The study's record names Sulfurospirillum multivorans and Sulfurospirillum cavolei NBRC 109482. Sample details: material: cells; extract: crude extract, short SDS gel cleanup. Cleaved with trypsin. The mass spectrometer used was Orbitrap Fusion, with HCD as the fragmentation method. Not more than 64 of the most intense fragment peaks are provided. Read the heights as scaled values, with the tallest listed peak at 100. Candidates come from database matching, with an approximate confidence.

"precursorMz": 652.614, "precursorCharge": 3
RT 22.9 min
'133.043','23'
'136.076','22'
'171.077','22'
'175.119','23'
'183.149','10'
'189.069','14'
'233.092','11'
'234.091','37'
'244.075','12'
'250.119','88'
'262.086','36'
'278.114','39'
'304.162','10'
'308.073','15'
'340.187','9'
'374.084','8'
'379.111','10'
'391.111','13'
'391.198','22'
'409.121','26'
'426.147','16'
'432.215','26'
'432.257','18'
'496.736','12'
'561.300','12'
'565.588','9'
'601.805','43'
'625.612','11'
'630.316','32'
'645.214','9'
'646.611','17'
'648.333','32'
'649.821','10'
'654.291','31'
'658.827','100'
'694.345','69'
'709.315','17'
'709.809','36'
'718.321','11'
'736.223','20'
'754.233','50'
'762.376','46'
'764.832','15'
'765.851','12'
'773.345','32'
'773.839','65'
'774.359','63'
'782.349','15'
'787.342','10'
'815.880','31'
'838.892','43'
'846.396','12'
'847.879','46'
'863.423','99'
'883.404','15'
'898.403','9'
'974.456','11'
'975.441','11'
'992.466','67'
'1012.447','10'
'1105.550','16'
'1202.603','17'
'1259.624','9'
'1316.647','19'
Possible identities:
#1 C[+57.0215]TM[+15.9949]C[+57.0215]AGGPLETNSEKER, 99%
PTMs: carbamidomethylation on C1, oxidation on M3 and carbamidomethylation on C4
Molecular formula: C75H126N24O31S3
Bond coverage: 16 of 16
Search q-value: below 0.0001
Order taken from the database: none
Peak labels: {"a1": 133.043, "y1": 175.119, "a2": 234.091, "b2-H2O": 244.075, "b2": 262.086, "y2": 304.162, "internal-M[+15.9949]C[+57.0215]": 308.073, "internal-PLE": 340.187, "internal-M[+15.9949]C[+57.0215]A": 379.111, "b3-H2O": 391.111, "b3": 409.121, "y7++": 432.215, "y3": 432.257, "y8++": 496.736, "y4": 561.300, "y15+++": 565.588, "y10++": 601.805, "y11++": 630.316, "prec-H2O+++": 646.611, "y5": 648.333, "y12-H2O++": 649.821, "y12++": 658.827, "y13++": 694.345, "b7-H2O": 736.223, "b7": 754.233, "y6": 762.376, "y14-NH3++": 765.851, "y14++": 774.359, "y15-CH4SO++": 815.880, "y7-NH3": 846.396, "y15++": 847.879, "y7": 863.423, "y16++": 898.403, "y8-H2O": 974.456, "y8-NH3": 975.441, "y8": 992.466, "y9": 1105.550, "y10": 1202.603, "y11": 1259.624, "y12": 1316.647}